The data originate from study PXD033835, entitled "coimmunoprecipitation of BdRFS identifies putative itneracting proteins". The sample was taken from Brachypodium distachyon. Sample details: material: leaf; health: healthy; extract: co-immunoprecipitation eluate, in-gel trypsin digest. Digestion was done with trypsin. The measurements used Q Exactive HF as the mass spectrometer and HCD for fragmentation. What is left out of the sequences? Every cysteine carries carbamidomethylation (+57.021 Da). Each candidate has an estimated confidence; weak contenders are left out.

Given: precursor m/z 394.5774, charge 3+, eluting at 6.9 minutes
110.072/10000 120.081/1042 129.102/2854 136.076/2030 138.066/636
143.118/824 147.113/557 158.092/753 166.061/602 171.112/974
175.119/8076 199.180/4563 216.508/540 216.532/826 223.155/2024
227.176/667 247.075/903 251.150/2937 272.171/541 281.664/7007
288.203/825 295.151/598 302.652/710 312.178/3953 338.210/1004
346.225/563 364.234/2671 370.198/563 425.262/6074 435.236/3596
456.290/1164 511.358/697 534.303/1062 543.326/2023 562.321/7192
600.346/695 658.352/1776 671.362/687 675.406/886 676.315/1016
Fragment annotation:
175.119,y1
435.236,y3
534.303,y4
671.362,y5
511.358,b5
158.092,y1-NH3
110.072,imm. H
136.076,imm. Y
Peptide: KAVVIHVPYR (confidence 90%)
Monoisotopic mass: 1180.7081 Da; Matched intensity: 31%; Bonds covered: 4 of 9; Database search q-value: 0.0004; From protein: 40S ribosomal protein S7 (LOC100822161, I1H6F7); Residues: 59-68